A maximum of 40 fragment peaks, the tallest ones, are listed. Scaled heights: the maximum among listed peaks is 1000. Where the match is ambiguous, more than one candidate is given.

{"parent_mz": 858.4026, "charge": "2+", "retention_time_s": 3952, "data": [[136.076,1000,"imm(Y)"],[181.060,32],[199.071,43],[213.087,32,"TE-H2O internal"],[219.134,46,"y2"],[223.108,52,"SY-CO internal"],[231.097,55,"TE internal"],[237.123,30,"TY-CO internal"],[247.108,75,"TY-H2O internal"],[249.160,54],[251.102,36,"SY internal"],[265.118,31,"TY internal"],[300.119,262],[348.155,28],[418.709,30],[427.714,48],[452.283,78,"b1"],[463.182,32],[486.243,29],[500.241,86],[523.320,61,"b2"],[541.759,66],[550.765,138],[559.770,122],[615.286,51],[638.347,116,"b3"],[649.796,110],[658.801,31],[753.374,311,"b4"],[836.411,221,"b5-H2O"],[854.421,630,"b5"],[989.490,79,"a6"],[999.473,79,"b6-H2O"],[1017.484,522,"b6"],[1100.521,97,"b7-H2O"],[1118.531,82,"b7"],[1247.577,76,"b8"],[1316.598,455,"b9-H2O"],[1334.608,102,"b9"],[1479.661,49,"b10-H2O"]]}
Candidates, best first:
1. [TMTpro]-FADDTYTESYIS (confident)
Mods: a TMTpro tag on the N-terminus
Molecular formula: C71[13C]7H111N13[15N]2O28
Monoisotopic mass: 1714.7899 Da
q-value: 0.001
Cleavage: one end was not made by the enzyme

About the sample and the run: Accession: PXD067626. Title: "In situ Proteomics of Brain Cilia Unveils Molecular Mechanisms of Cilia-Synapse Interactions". The biological source of the sample is Mus musculus. The sample was digested using trypsin. The experiment used HCD for fragmentation.